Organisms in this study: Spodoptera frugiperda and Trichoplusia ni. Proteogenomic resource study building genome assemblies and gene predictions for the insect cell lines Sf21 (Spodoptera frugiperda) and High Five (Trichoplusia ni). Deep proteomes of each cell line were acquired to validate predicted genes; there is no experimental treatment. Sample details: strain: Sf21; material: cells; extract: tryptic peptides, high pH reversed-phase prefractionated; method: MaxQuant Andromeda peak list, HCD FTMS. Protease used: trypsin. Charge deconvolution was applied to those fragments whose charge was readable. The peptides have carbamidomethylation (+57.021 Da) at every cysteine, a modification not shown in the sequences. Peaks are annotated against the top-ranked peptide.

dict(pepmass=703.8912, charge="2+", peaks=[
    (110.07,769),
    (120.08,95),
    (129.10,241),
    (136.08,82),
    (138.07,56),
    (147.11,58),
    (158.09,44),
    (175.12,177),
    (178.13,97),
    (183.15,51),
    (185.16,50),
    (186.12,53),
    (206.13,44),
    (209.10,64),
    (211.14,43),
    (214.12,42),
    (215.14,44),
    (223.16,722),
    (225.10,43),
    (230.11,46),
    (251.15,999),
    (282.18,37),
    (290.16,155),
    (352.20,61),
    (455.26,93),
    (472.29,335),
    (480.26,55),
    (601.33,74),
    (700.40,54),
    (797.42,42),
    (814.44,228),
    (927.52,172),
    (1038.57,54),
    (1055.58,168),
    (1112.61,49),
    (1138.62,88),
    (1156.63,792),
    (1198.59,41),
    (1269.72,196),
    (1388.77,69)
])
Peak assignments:
m/z 175.12: y1 +R
m/z 472.29: y4 +PLS
m/z 601.33: y5 +E
m/z 700.40: y6 +V
m/z 814.44: y7 +N
m/z 927.52: y8 +I
m/z 1055.58: y9 +Q
m/z 1156.63: y10 +T
m/z 1269.72: y11 +L
m/z 251.15: b2 +HL
m/z 352.20: b3 +T
m/z 480.26: b4 +Q
m/z 158.09: y1-NH3
m/z 455.26: y4-NH3
m/z 797.42: y7-NH3
m/z 1138.62: y10-H2O
m/z 223.16: a2
m/z 183.15: int(PL-CO)
m/z 186.12: int(NV-CO)
m/z 211.14: int(PL)
m/z 214.12: int(NV)
m/z 215.14: int(LT)
m/z 230.11: int(TQ)
m/z 110.07: immonium H
Shortlist:
1. HLTQINVEPLSR (99%)
Mods: none; Chemical formula: C61H103N19O19; Calculated monoisotopic mass: 1405.7678 Da; Explained intensity: 81%; Measured neutral mass: 1405.768 Da